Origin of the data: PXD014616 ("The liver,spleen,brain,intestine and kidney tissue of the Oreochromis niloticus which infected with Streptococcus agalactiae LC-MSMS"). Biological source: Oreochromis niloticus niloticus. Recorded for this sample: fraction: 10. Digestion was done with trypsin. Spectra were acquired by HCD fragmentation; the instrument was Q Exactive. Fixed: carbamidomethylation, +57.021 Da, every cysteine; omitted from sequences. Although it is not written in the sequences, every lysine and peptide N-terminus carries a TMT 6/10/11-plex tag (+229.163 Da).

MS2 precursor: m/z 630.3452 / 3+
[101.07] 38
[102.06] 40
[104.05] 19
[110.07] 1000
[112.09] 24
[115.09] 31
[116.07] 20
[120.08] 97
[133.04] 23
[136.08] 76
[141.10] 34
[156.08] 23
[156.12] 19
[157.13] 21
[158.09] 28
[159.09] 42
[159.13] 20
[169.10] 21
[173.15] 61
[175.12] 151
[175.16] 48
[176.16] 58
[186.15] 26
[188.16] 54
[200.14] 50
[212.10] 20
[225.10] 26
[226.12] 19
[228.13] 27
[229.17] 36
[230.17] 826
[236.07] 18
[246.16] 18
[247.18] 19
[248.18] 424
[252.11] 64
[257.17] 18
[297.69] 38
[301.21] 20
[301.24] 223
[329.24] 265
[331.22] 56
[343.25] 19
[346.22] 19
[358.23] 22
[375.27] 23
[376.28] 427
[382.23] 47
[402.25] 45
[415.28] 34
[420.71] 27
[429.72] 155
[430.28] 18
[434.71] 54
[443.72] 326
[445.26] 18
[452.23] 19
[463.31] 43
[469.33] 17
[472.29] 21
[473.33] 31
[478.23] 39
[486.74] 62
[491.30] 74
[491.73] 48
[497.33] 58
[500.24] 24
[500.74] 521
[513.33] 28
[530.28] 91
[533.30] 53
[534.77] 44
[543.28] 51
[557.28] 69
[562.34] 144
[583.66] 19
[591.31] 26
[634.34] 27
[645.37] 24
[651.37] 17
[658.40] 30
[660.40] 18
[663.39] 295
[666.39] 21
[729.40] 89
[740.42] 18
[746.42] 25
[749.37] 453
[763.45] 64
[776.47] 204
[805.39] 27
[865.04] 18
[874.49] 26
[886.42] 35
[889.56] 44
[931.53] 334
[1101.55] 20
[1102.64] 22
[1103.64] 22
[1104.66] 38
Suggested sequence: TAMTDHNILTADK [0.99]
Mods: only the fixed ones
Formula: C75[13C]8H139N19[15N]2O26S
Precursor error: +0.4 ppm
Share of listed intensity explained: 56%
Bonds covered: 12 of 12
Neutral mass: 1888.014 Da
Specificity: one end was not made by the enzyme
Peak annotations: immonium M at 104.05, immonium H at 110.07, internal NI-CO at 200.14, internal NI at 228.13, whole tag at 230.17, y2 2+ at 246.16, internal HN at 252.11, b1 at 331.22, y1 at 376.28, b2 at 402.25, b6-H2O 2+ at 434.71, b6 2+ at 443.72, y2 at 491.30, b7-H2O 2+ at 491.73, b7 2+ at 500.74, b3 at 533.30, b8 2+ at 557.28, y3 at 562.34, b4 at 634.34, y4-H2O at 645.37, y4 at 663.39, b5 at 749.37, y5 at 776.47, b6 at 886.42, y6 at 889.56